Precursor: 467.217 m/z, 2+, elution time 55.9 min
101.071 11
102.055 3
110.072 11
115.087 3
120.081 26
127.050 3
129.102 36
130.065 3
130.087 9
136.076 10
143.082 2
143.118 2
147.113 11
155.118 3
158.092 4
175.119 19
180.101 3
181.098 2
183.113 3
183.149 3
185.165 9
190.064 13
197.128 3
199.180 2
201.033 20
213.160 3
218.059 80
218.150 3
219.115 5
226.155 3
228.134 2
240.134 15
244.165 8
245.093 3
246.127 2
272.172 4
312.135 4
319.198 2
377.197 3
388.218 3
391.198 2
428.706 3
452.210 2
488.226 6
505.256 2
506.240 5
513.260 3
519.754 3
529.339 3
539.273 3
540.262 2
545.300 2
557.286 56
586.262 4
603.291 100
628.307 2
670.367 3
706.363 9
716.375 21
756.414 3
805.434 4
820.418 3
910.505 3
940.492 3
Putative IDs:
1) GC(cam)IPT(fo)MAR (confidence 0.90)
Mods: carbamidomethylation on C2 and formylation on T5 | Formula: C37H64N12O12S2 | Backbone bonds with an ion: 5 of 7 | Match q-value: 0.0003 | From protein: Mitochondrial 2-oxoglutarate/malate carrier protein (Slc25a11, Q9CR62) | Species: Mus musculus | Observed mass: 932.419 Da | Residues the ladder does not order: G1-C2, M6-A7
Marked peaks:
175.119 y1
377.197 y3
506.240 y4
603.291 y5
716.375 y6
218.059 b2
158.092 y1-NH3
488.226 y4-H2O
586.262 y5-NH3
190.064 a2

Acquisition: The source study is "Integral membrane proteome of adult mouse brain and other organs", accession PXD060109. Biological source: Mus musculus. Protein digestion was performed with trypsin.